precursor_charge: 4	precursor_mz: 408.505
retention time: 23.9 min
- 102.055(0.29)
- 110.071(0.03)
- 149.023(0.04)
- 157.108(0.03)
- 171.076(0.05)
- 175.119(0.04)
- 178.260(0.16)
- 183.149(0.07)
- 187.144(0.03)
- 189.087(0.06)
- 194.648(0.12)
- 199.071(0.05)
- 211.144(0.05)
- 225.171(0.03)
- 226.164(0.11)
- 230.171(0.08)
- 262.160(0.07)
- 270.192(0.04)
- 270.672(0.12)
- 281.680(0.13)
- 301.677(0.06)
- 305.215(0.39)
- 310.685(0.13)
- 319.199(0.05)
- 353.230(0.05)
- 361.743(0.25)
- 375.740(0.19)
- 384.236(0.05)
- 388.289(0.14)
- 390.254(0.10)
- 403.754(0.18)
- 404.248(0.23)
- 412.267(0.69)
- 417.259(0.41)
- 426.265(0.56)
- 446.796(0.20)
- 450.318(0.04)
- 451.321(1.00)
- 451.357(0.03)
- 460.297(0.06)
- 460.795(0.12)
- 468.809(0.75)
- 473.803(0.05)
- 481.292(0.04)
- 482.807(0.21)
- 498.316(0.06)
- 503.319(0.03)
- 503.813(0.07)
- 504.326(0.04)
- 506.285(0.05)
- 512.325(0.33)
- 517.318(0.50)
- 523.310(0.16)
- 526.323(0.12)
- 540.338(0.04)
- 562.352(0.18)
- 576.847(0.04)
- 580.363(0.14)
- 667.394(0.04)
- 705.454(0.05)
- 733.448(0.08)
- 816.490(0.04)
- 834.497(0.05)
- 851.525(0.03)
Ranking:
1) RLNRPLTLSEK[+304.2071] (prob. 99%)
Molecular formula: C65[13C]7H128N20[15N]2O20
Calculated mass: 1629.9851 Da
Share of listed intensity explained: 57%
Backbone bonds with an ion: 9 of 10
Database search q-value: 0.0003
Protein match: Aconitate hydratase, mitochondrial (Aco2, Q99KI0)
Position in protein: 58-68
Order taken from the database: R1-L2
Ion assignments:
451.321,y1
226.164,y1 2+
580.363,y2
667.394,y3
270.192,b2
384.236,b3
540.338,b4
270.672,b4 2+
319.199,b5 2+
375.740,b6 2+
851.525,b7
426.265,b7 2+
482.807,b8 2+
526.323,b9 2+
562.352,y2-H2O
281.680,y2-H2O 2+
523.310,b4-NH3
262.160,b4-NH3 2+
310.685,b5-NH3 2+
733.448,b6-NH3
834.497,b7-NH3
417.259,b7-H2O 2+
473.803,b8-H2O 2+
517.318,b9-H2O 2+
404.248,precursor-NH3 4+
183.149,int(PL-CO)
211.144,int(PL)
481.292,int(LNRP)
102.055,immonium E
305.215,intact tag

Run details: The sample under study is from Mus musculus. The sample: material: heart. The digest was prepared with trypsin. Run on Orbitrap Fusion Lumos, fragmented with HCD.